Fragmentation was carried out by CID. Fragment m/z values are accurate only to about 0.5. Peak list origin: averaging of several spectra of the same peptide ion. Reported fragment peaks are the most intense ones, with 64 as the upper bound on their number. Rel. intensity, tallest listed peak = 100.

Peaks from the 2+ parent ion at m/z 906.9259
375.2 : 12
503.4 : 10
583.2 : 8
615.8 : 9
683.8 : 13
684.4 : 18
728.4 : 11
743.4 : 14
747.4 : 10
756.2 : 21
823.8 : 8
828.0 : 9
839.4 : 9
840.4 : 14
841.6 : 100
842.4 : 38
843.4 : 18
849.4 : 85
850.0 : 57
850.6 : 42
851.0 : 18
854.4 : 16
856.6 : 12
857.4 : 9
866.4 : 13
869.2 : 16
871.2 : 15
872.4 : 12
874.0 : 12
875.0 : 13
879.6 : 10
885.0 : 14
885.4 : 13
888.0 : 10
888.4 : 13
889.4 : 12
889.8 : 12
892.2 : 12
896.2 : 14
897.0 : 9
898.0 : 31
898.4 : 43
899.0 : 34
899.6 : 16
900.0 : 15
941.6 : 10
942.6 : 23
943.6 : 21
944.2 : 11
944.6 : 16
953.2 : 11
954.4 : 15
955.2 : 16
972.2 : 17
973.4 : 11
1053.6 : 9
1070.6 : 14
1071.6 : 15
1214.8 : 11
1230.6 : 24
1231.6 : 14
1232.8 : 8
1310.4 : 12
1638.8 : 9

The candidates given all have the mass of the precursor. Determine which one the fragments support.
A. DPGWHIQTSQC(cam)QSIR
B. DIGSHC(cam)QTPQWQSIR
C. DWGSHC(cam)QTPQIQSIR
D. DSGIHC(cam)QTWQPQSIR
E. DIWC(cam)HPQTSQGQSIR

Answer: C

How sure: 99%
Annotated peaks: [(375.2, "y3"), (503.4, "y4"), (841.6, "y7"), (942.6, "y8"), (1070.6, "y9"), (1230.6, "y10"), (615.8, "y10²⁺"), (684.4, "y11²⁺"), (849.4, "y14²⁺"), (583.2, "b5"), (743.4, "b6"), (871.2, "b7"), (972.2, "b8"), (1310.4, "b11"), (1638.8, "b14"), (1053.6, "y9-NH3"), (854.4, "b7-NH3"), (954.4, "b8-H2O"), (898.0, "parent-H2O²⁺"), (842.4, "y7 13C"), (1231.6, "y10 13C")]